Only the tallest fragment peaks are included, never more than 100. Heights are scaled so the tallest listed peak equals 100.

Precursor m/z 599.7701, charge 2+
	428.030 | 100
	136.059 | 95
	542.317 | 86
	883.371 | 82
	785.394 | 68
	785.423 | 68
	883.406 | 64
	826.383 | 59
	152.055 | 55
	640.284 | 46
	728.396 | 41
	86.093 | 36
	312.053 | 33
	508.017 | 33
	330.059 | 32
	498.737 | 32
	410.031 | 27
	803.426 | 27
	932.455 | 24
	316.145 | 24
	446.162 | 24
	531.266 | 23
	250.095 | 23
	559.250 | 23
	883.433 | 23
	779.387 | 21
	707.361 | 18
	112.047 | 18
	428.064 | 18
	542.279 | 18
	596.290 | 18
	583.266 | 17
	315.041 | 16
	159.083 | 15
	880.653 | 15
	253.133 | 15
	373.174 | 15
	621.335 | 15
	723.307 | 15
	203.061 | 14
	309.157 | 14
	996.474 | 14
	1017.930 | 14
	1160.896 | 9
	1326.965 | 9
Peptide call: SDIGWGS[Phospho]QIR, secure
Modified residues: phosphorylation on S7; Elemental formula: C48H76N15O19P; Calculated monoisotopic mass: 1197.5180 Da; Precursor error: +6.4 ppm; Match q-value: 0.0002; From protein: Peptide chain release factor 2 (prfB, P66024); Protein positions: 315-324; Organism: Escherichia coli; Neutral mass: 1197.526 Da; Order taken from the database: S1-D2, S7-R10
Ions assigned:
ion	m/z
y4	583.27
y5	640.28
y7	883.37
y8	996.47
y8²⁺	498.74
b3	316.15
b4	373.17
b5	559.25
y6-H3PO4	728.40
y7-H3PO4	785.39

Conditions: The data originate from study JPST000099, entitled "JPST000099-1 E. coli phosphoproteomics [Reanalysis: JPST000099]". Biological source: Escherichia coli. Recorded for this sample: extract: phosphopeptide enrichment. The digestion used trypsin. MS used: TripleTOF 5600.